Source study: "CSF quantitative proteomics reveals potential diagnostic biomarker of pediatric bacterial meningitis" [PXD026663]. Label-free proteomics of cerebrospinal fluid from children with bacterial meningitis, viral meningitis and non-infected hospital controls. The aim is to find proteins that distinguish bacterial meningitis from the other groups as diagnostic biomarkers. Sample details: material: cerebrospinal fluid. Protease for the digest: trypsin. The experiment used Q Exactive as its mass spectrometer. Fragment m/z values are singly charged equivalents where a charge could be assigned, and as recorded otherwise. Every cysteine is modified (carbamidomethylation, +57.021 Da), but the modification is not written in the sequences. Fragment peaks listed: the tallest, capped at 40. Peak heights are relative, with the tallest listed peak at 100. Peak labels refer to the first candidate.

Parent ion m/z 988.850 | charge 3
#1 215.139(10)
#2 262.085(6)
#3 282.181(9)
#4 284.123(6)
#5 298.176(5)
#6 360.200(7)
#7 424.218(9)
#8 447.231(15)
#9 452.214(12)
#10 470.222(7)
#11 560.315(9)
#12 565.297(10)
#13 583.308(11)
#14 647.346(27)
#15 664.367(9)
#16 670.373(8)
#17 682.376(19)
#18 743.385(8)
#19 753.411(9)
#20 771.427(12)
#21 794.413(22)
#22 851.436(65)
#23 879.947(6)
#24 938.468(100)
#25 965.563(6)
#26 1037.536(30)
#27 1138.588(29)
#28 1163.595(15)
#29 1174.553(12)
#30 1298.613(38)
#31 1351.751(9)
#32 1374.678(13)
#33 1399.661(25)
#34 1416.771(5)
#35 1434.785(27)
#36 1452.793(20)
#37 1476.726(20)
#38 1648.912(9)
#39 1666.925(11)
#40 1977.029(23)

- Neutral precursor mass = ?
  Subtract 1.00728 from the m/z and multiply the result by 3: 2963.528 Da.

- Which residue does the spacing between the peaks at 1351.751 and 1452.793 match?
  The gap comes to 101.042. The residue that fits is threonine (T), residue mass 101.048.

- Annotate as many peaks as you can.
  {"360.200": "y_3 +NAR", "447.231": "y_4 +S", "560.315": "y_5 +L", "647.346": "y_6 +S", "794.413": "y_7 +F", "851.436": "y_8 +G", "938.468": "y_9 +S", "1037.536": "y_10 +V", "1138.588": "y_11 +T", "1298.613": "y_12 +C", "1399.661": "y_13 +T", "470.222": "b_5", "583.308": "b_6 +L", "682.376": "b_7 +V", "1351.751": "b_13", "1452.793": "b_14 +T", "1666.925": "b_16 +LT", "452.214": "b_5-H2O", "565.297": "b_6-H2O", "664.367": "b_7-H2O", "1434.785": "b_14-H2O", "1648.912": "b_16-H2O", "215.139": "internal TL", "262.085": "internal TC"}

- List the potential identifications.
  ESGPVLVKPTETLTLTCTVSGFSLSNAR
P(correct): 99%

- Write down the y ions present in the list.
  y3, y4, y5, y6, y7, y8, y9, y10, y11, y12 and y13.

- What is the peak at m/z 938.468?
  The m/z 938.468 peak is y_9, meaning the last 9 residues (SGFSLSNAR), charge 1+.